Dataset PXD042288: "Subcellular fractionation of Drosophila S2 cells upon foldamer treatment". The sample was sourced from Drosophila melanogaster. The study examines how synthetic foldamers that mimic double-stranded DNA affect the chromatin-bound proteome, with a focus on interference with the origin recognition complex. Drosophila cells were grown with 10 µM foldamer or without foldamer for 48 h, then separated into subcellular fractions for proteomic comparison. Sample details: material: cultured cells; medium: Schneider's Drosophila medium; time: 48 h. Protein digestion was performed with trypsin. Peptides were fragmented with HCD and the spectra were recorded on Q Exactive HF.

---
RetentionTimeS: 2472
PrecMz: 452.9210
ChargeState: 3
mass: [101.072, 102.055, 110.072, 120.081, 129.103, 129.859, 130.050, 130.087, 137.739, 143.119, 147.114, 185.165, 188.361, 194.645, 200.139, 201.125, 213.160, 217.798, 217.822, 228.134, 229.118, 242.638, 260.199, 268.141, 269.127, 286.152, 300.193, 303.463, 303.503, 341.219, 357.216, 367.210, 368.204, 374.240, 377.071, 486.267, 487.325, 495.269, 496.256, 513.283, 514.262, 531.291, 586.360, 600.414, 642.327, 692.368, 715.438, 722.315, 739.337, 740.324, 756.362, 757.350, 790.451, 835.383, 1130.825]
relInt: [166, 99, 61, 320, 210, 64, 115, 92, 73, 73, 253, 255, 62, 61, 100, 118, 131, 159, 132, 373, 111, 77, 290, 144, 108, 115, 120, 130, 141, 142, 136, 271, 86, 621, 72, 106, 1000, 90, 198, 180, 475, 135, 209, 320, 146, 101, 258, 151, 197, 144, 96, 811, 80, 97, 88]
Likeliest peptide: ERVEQDLINLK (confidence 99%)
Modified residues: none
Elemental formula: C58H101N17O20
Share of listed intensity explained: 69%
From protein: COP9 signalosome complex subunit 7 (CSN7, Q9V4S8)
Residues: 215-225
Measured neutral mass: 1355.741 Da
Annotation: Imm-Q 101.072 | a1 102.055 | y1-H2O 129.103 | y1-NH3 130.087 | y1 147.114 | int IN-CO 200.139 | int VE-CO 201.125 | int IN 228.134 | int VE 229.118 | y2 260.199 | b2-H2O 268.141 | b2-NH3 269.127 | b2 286.152 | int LIN 341.219 | y3-NH3 357.216 | b3-H2O 367.210 | y3 374.240 | a4 486.267 | y4 487.325 | b4-H2O 496.256 | int RVEQ 513.283 | b4 514.262 | y5 600.414 | b5 642.327 | y6 715.438 | b6-H2O 739.337 | b6-NH3 740.324 | b6 757.350